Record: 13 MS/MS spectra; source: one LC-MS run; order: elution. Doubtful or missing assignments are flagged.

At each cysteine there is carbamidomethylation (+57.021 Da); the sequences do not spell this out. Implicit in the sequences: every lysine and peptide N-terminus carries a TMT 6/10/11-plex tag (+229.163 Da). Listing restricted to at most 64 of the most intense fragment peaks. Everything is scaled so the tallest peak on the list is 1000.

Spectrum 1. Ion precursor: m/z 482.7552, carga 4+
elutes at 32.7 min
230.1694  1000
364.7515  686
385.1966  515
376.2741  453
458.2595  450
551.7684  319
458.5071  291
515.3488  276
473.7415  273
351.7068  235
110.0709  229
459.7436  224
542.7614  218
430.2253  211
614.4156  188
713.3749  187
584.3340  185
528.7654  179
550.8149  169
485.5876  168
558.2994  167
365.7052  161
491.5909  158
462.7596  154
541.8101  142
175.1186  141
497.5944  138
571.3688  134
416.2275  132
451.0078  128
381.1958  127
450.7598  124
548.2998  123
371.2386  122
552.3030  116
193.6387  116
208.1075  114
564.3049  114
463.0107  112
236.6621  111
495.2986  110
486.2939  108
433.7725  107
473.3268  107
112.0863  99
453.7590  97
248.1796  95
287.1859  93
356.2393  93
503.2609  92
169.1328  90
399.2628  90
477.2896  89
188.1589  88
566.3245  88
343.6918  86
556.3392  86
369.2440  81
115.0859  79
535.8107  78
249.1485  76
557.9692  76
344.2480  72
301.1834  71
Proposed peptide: RNTEESSS[+79.9663]PVRK (0.95)
Explained intensity: 48%
Taxon: Homo sapiens
Matched peaks: 112.0863 = Imm-R-NH3; 193.6387 = b1 2+; 230.1694 = intact tag; 301.1834 = b3 2+; 356.2393 = y4-NH3 2+; 364.7515 = y4 2+; 365.7052 = b4 2+; 376.2741 = y1; 399.2628 = y5-H3PO4 2+; 430.2253 = b5 2+; 458.2595 = precursor-H3PO4 4+; 458.5071 = precursor-H3PO4 4+ M+1; 473.7415 = b6 2+; 486.2939 = y7-H3PO4 2+; 515.3488 = y2-NH3; 550.8149 = y8-H3PO4 2+; 551.7684 = b8-H3PO4 2+; 584.3340 = b3-NH3; 614.4156 = y3-NH3; 713.3749 = b4-NH3

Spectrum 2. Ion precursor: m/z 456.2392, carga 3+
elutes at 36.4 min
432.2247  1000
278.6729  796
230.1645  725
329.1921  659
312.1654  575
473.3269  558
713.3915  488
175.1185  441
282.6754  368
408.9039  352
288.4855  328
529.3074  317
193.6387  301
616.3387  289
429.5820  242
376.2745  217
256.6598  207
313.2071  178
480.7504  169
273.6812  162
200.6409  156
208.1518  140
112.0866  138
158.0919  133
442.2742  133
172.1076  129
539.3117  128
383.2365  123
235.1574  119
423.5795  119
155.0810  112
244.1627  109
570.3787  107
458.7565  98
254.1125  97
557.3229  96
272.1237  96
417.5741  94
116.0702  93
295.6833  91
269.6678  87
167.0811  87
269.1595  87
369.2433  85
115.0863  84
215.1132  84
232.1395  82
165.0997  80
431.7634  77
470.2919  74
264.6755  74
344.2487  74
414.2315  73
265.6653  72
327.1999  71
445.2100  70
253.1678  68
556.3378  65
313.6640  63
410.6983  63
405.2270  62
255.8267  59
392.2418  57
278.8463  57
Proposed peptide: RTS[+79.9663]PSSLPGR (0.95)
Explained intensity: 44%
Taxon: Homo sapiens
Matched peaks: 112.0866 = Imm-R-NH3; 155.0810 = internal-PG; 158.0919 = y1-NH3; 165.0997 = y3 2+; 175.1185 = y1; 193.6387 = b1 2+; 215.1132 = y2-NH3; 232.1395 = y2; 235.1574 = b2-H2O 2+; 244.1627 = b2 2+; 254.1125 = internal-PSS-H2O; 272.1237 = internal-PSS; 278.6729 = b3-H3PO4 2+; 312.1654 = y3-NH3; 327.1999 = b4-H3PO4 2+; 329.1921 = y3; 410.6983 = b5-H2O 2+; 414.2315 = b6-H3PO4 2+; 423.5795 = precursor-H3PO4 3+; 442.2742 = y4; 470.2919 = b2-NH3; 529.3074 = y5; 556.3378 = b3-H3PO4; 616.3387 = y6; 713.3915 = y7

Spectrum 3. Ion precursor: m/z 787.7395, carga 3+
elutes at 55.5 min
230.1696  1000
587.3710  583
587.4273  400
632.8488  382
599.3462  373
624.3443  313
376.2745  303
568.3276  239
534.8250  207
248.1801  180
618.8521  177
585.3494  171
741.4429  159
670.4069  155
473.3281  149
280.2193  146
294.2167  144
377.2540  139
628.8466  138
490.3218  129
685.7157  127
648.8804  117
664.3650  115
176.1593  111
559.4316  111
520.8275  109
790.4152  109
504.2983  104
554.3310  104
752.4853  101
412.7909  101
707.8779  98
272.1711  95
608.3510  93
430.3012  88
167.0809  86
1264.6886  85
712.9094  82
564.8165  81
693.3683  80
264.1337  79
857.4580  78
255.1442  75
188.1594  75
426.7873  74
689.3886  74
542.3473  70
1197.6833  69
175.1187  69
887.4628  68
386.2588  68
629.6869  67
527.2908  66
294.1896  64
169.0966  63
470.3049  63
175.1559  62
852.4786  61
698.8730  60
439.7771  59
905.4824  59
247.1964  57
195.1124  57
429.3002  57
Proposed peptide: KPS[+79.9663]VSEEVQAT[+79.9663]PNK (0.90) or KPSVS[+79.9663]EEVQAT[+79.9663]PNK (0.05)
Explained intensity: 47%
Taxon: Homo sapiens
Matched peaks (top candidate): 230.1696 = intact tag; 294.1896 = y3 2+; 294.2167 = b1 2+; 376.2745 = y1; 377.2540 = b3-H3PO4 2+; 426.7873 = b4-H3PO4 2+; 470.3049 = b5-H3PO4 2+; 490.3218 = y2; 534.8250 = b6-H3PO4 2+; 559.4316 = a1; 587.3710 = y3; 587.4273 = b1; 599.3462 = b7-H3PO4 2+; 648.8804 = b8-H3PO4 2+; 670.4069 = y4-H3PO4; 712.9094 = b9-H3PO4 2+; 741.4429 = y5-H3PO4; 887.4628 = b12-H3PO4 2+; 1197.6833 = b7-H3PO4

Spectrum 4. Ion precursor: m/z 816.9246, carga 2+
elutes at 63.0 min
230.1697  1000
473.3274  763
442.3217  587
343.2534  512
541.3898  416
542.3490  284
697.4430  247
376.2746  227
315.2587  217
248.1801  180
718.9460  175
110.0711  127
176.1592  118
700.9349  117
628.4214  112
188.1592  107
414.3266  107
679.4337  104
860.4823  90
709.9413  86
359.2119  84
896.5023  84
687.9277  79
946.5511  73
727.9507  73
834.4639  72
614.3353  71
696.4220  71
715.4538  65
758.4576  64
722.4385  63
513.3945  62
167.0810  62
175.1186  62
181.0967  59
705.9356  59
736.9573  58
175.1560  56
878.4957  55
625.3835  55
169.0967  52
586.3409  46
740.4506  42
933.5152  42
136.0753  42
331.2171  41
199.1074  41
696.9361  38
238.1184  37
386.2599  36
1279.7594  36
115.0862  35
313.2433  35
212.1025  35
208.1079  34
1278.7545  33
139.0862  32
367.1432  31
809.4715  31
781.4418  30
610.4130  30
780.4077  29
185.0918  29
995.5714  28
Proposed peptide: LVVSS[+79.9663]PTS[+79.9663]PK (0.90)
Explained intensity: 61%
Taxon: Homo sapiens
Matched peaks: 181.0967 = internal-PT-H2O; 199.1074 = internal-PT; 230.1697 = intact tag; 315.2587 = a1; 343.2534 = b1; 376.2746 = y1; 414.3266 = a2; 442.3217 = b2; 473.3274 = y2; 513.3945 = a3; 541.3898 = b3; 542.3490 = y3-H3PO4; 610.4130 = b4-H2O; 628.4214 = b4; 697.4430 = b5-H3PO4; 740.4506 = y5-H3PO4

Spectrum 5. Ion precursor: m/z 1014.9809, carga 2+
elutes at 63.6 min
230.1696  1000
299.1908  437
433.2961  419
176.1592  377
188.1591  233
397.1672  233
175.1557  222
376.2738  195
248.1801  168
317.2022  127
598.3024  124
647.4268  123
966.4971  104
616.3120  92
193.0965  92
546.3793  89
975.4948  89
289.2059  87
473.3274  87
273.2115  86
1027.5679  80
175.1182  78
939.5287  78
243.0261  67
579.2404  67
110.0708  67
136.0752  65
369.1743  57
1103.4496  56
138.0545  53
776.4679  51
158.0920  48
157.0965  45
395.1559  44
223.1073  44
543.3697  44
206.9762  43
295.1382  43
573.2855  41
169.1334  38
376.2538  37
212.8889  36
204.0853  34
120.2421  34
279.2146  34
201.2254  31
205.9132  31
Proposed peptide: S[+79.9663]PSDSGYSYETIGK (0.55) or SPSDS[+79.9663]GYSYETIGK (0.30) or SPSDSGYS[+79.9663]YETIGK (0.05)
Taxon: Homo sapiens
Matched peaks (top candidate): 136.0752 = Imm-Y; 230.1696 = intact tag; 369.1743 = a1; 376.2738 = y1; 395.1559 = internal-SGYS; 397.1672 = b1; 433.2961 = y2; 546.3793 = y3; 598.3024 = b4-H3PO4; 647.4268 = y4; 776.4679 = y5; 939.5287 = y6

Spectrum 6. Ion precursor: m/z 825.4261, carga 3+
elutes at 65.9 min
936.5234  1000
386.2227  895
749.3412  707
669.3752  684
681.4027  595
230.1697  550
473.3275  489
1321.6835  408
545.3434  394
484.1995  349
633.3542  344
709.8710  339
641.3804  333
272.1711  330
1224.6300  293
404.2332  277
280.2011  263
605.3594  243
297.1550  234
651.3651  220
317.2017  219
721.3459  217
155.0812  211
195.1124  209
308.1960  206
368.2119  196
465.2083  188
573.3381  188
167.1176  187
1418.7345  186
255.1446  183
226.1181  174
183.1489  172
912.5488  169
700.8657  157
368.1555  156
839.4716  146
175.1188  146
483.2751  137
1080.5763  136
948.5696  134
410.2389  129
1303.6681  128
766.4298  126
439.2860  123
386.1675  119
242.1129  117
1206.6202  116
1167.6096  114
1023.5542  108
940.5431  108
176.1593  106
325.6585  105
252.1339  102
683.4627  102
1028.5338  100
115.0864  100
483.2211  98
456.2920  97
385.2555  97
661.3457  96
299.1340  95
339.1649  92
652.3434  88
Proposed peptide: SS[+79.9663]PPAPPLPPGSGSPGTPQALPR (0.99)
Explained intensity: 68%
Taxon: Homo sapiens
Matched peaks: 155.0812 = internal-PG; 167.1176 = internal-PP-CO; 175.1188 = y1; 195.1124 = internal-PP; 226.1181 = internal-PQ; 230.1697 = intact tag; 242.1129 = internal-PGS; 252.1339 = internal-PPG; 255.1446 = y2-NH3; 272.1711 = y2; 297.1550 = internal-PQA; 299.1340 = internal-PGSG; 308.1960 = internal-PPL; 317.2017 = b1; 339.1649 = internal-PPGS; 385.2555 = y3; 386.1675 = internal-PGSGS; 386.2227 = b2-H3PO4; 410.2389 = internal-PQAL; 456.2920 = y4; 483.2211 = internal-PPGSGS; 483.2751 = b3-H3PO4; 484.1995 = b2; 573.3381 = internal-PPAPPL; 651.3651 = b5-H3PO4; 652.3434 = y14-H2O 2+; 661.3457 = y14 2+; 681.4027 = y6; 700.8657 = y15-H2O 2+; 709.8710 = y15 2+; 721.3459 = a5; 749.3412 = b5; 839.4716 = y8; 936.5234 = y9; 1023.5542 = y10; 1080.5763 = y11; 1167.6096 = y12; 1206.6202 = y13-H2O; 1224.6300 = y13; 1303.6681 = y14-H2O; 1321.6835 = y14; 1418.7345 = y15

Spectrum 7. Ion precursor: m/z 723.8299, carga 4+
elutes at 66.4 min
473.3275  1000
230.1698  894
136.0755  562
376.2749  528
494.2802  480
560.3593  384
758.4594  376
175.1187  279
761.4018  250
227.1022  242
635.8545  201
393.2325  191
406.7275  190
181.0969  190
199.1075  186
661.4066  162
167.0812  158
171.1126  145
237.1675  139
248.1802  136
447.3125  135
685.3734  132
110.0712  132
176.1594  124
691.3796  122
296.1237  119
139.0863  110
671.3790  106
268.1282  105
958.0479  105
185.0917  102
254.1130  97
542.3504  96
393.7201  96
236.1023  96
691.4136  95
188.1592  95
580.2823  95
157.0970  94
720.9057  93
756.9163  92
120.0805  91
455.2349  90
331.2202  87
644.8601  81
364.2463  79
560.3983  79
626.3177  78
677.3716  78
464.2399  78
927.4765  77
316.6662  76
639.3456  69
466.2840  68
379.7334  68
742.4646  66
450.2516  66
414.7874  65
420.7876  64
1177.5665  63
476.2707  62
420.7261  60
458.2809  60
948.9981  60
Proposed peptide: YTPTS[+79.9663]PSYS[+79.9663]PSSPEYTPTSPK (0.25) or YTPTS[+79.9663]PSYSPSS[+79.9663]PEYTPTSPK (0.15) or YTPTS[+79.9663]PS[+79.9663]YSPSSPEYTPTSPK (0.10) or YTPT[+79.9663]SPSYS[+79.9663]PSSPEYTPTSPK (0.05)
Matched peaks (top candidate): 136.0755 = Imm-Y; 157.0970 = internal-PS-CO; 167.0812 = internal-PS-H2O; 171.1126 = internal-TP-CO; 181.0969 = internal-TP-H2O; 185.0917 = internal-PS; 199.1075 = internal-TP; 227.1022 = internal-PE; 230.1698 = intact tag; 237.1675 = y2 2+; 376.2749 = y1; 379.7334 = y5 2+; 393.2325 = b1; 466.2840 = a2; 473.3275 = y2; 476.2707 = b2-H2O; 494.2802 = b2; 542.3504 = y3-H2O; 560.3593 = y3; 661.4066 = y4; 758.4594 = y5; 761.4018 = b5-H3PO4

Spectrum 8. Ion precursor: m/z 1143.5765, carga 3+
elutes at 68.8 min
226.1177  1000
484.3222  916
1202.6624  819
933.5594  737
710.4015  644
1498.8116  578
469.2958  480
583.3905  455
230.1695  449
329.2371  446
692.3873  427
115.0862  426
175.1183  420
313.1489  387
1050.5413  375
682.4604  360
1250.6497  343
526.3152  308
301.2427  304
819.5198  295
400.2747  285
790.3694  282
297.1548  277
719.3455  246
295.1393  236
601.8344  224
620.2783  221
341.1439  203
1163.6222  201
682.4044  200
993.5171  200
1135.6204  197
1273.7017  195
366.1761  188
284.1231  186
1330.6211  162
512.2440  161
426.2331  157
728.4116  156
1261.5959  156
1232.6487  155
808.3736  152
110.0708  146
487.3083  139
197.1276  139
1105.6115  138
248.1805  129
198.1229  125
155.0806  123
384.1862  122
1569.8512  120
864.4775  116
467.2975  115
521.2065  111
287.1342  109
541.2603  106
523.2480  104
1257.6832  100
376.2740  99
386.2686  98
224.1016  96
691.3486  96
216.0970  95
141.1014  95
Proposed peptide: VAS[+79.9663]GPSPGEGISPQSAQAPQAPGDNHVVPVLR (0.60) or VASGPS[+79.9663]PGEGISPQSAQAPQAPGDNHVVPVLR (0.40)
Taxon: Homo sapiens
Matched peaks (top candidate): 110.0708 = Imm-H; 155.0806 = internal-GP; 175.1183 = y1; 197.1276 = internal-VP; 198.1229 = internal-PQ-CO; 216.0970 = internal-QS; 226.1177 = internal-PQ; 230.1695 = intact tag; 284.1231 = internal-PGE; 287.1342 = internal-QSA; 295.1393 = internal-SPQ-H2O; 297.1548 = internal-QAP; 301.2427 = a1; 313.1489 = internal-SPQ; 329.2371 = b1; 341.1439 = internal-PGEG; 384.1862 = internal-PQSA; 400.2747 = b2; 426.2331 = internal-ISPQ; 467.2975 = y4-NH3; 469.2958 = b3-H3PO4; 484.3222 = y4; 512.2440 = internal-PQSAQ; 521.2065 = internal-PGDNH; 526.3152 = b4-H3PO4; 541.2603 = internal-PGEGIS; 583.3905 = y5; 601.8344 = y11 2+; 620.2783 = internal-PGDNHV; 682.4604 = y6; 710.4015 = b6-H3PO4; 790.3694 = b6-H2O; 808.3736 = b6; 819.5198 = y7; 864.4775 = b8-H3PO4; 933.5594 = y8; 993.5171 = b9-H3PO4; 1050.5413 = b10-H3PO4; 1105.6115 = y10; 1163.6222 = b11-H3PO4; 1202.6624 = y11; 1250.6497 = b12-H3PO4; 1261.5959 = b11; 1273.7017 = y12; 1330.6211 = b12-H2O; 1498.8116 = y14; 1569.8512 = y15

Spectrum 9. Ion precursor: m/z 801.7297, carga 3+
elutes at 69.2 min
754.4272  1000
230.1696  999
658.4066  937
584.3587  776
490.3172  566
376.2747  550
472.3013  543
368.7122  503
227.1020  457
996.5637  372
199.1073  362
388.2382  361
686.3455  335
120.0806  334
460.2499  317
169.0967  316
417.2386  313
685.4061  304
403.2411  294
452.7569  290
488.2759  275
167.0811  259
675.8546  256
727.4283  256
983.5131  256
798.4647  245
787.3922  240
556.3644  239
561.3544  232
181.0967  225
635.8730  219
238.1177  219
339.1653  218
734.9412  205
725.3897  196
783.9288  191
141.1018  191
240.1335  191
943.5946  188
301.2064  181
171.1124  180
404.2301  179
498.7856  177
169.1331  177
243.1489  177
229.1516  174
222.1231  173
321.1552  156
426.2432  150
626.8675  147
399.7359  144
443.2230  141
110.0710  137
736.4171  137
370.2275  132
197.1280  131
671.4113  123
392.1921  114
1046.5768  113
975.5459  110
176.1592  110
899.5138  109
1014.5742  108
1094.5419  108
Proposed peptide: ASPVTS[+79.9663]PAAAFPTAS[+79.9663]PANK (0.98)
Explained intensity: 46%
Taxon: Homo sapiens
Matched peaks: 120.0806 = Imm-F; 230.1696 = intact tag; 240.1335 = internal-PAA; 301.2064 = b1; 370.2275 = b2-H2O; 376.2747 = y1; 388.2382 = b2; 399.7359 = y6-H3PO4 2+; 490.3172 = y2; 498.7856 = y8-H3PO4 2+; 556.3644 = a4; 561.3544 = y3; 584.3587 = b4; 658.4066 = y4; 685.4061 = b5; 727.4283 = y5-H3PO4; 754.4272 = b6-H3PO4; 798.4647 = y6-H3PO4; 899.5138 = y7-H3PO4; 996.5637 = y8-H3PO4; 1094.5419 = y8

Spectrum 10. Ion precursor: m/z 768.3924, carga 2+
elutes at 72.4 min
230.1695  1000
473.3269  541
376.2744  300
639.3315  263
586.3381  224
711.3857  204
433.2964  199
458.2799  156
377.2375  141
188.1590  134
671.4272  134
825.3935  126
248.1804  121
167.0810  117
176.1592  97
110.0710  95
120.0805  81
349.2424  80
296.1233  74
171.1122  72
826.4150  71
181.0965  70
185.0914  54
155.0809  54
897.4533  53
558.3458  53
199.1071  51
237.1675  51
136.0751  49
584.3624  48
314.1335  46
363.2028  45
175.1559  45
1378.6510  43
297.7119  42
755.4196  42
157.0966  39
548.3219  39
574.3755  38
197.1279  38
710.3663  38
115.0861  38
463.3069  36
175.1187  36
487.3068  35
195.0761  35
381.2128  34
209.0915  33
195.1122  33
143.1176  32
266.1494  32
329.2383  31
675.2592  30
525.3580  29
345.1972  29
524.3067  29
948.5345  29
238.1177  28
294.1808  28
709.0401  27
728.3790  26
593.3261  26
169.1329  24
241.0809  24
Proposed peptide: ILS[+79.9663]SDDYGK (0.80) or ILSS[+79.9663]DDYGK (0.15)
Taxon: Homo sapiens
Matched peaks (top candidate): 136.0751 = Imm-Y; 230.1695 = intact tag; 376.2744 = y1; 433.2964 = y2; 525.3580 = b3-H3PO4; 710.3663 = b4; 711.3857 = y4; 825.3935 = b5; 826.4150 = y5

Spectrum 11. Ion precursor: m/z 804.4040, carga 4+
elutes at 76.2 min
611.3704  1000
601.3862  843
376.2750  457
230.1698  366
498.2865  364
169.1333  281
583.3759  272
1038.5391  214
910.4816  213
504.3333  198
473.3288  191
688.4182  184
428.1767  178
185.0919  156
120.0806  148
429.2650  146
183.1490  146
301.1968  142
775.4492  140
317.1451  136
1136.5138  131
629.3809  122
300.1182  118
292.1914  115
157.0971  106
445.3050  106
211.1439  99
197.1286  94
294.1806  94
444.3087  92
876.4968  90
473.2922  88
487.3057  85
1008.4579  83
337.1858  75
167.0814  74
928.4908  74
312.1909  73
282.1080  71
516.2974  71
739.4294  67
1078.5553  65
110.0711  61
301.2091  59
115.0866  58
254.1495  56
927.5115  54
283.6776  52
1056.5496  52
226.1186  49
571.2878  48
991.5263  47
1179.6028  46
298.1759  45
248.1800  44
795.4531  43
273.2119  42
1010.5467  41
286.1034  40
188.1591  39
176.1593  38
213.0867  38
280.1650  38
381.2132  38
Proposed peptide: AQSLPS[+79.9663]DQPVGTFSPLTTSDTSSPQK (0.80) or AQSLPSDQPVGTFS[+79.9663]PLTTSDTSSPQK (0.10)
Taxon: Homo sapiens
Matched peaks (top candidate): 120.0806 = Imm-F; 157.0971 = internal-VG; 167.0814 = internal-SP-H2O; 169.1333 = internal-PV-CO; 183.1490 = internal-LP-CO; 185.0919 = internal-SP; 197.1286 = internal-PV; 211.1439 = internal-LP; 226.1186 = internal-QP; 230.1698 = intact tag; 254.1495 = internal-PVG; 273.2119 = a1; 280.1650 = internal-SLP-H2O; 294.1806 = internal-PLT-H2O; 298.1759 = internal-SLP; 301.1968 = y3 2+; 301.2091 = b1; 312.1909 = internal-PLT; 376.2750 = y1; 429.2650 = b2; 487.3057 = y2-NH3; 498.2865 = b3-H2O; 504.3333 = y2; 516.2974 = b3; 583.3759 = y3-H2O; 601.3862 = y3; 611.3704 = b4-H2O; 629.3809 = b4; 688.4182 = y4; 775.4492 = y5; 795.4531 = b6-H3PO4; 876.4968 = y6; 910.4816 = b7-H3PO4; 991.5263 = y7; 1008.4579 = b7; 1038.5391 = b8-H3PO4; 1078.5553 = y8; 1136.5138 = b8; 1179.6028 = y9

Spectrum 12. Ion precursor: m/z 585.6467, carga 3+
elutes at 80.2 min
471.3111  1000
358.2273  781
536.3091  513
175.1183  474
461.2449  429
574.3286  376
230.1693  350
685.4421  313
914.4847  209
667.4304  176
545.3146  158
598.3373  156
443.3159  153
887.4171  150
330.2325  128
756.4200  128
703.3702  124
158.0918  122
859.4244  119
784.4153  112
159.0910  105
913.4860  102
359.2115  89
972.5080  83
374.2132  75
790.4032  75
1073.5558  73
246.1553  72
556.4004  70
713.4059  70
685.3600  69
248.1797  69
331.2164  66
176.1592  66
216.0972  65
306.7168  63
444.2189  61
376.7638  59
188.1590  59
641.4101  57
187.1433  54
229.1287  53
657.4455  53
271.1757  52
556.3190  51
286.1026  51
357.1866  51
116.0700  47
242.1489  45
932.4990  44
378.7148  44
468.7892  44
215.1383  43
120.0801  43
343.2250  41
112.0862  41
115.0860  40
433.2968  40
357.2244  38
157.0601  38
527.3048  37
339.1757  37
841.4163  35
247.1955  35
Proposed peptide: QLLTLS[+79.9663]SELSQAR (0.90) or QLLTLSS[+79.9663]ELSQAR (0.05)
Explained intensity: 65%
Taxon: Homo sapiens
Matched peaks (top candidate): 112.0862 = Imm-R-NH3; 158.0918 = y1-NH3; 175.1183 = y1; 187.1433 = internal-LT-CO; 215.1383 = internal-LT; 216.0972 = internal-SQ; 229.1287 = y2-NH3; 230.1693 = intact tag; 246.1553 = y2; 330.2325 = a1; 357.1866 = y3-NH3; 358.2273 = b1; 374.2132 = y3; 443.3159 = a2; 444.2189 = y4-NH3; 461.2449 = y4; 471.3111 = b2; 556.3190 = y5-H2O; 556.4004 = a3; 574.3286 = y5; 657.4455 = a4; 667.4304 = b4-H2O; 685.3600 = y6-H2O; 685.4421 = b4; 703.3702 = y6; 790.4032 = y7; 859.4244 = y8-H3PO4; 972.5080 = y9-H3PO4; 1073.5558 = y10-H3PO4

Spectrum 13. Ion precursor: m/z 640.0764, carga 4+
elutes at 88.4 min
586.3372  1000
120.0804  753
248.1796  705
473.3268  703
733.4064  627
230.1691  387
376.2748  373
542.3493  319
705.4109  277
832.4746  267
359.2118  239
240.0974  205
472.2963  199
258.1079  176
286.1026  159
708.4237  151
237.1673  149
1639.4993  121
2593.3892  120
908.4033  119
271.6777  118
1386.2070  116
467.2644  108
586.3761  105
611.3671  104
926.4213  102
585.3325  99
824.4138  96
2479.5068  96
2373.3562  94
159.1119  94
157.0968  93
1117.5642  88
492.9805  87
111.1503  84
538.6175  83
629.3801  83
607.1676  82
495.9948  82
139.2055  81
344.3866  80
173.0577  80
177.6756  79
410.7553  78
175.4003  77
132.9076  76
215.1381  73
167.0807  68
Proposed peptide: ELNFVTDSVEQELPSS[+79.9663]PK (0.99)
Explained intensity: 63%
Taxon: Homo sapiens
Matched peaks: 120.0804 = Imm-F; 230.1691 = intact tag; 237.1673 = y2 2+; 240.0974 = internal-EQ-H2O; 258.1079 = internal-EQ; 271.6777 = y3-H3PO4 2+; 359.2118 = b1; 376.2748 = y1; 472.2963 = b2; 473.3268 = y2; 542.3493 = y3-H3PO4; 586.3372 = b3; 629.3801 = y4-H3PO4; 705.4109 = a4; 733.4064 = b4; 824.4138 = y5; 832.4746 = b5; 1117.5642 = b8-H2O

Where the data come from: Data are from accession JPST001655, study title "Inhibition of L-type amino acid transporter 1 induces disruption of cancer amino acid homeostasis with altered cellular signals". Sample species: Homo sapiens. Conditions of this sample: material: biliary tract cancer cells; strain: KKU-213; time: 30 min; extract: Fe(III)-IMAC phosphopeptide enrichment. Proteolytic enzyme: trypsin. The instrument in this experiment was Q Exactive.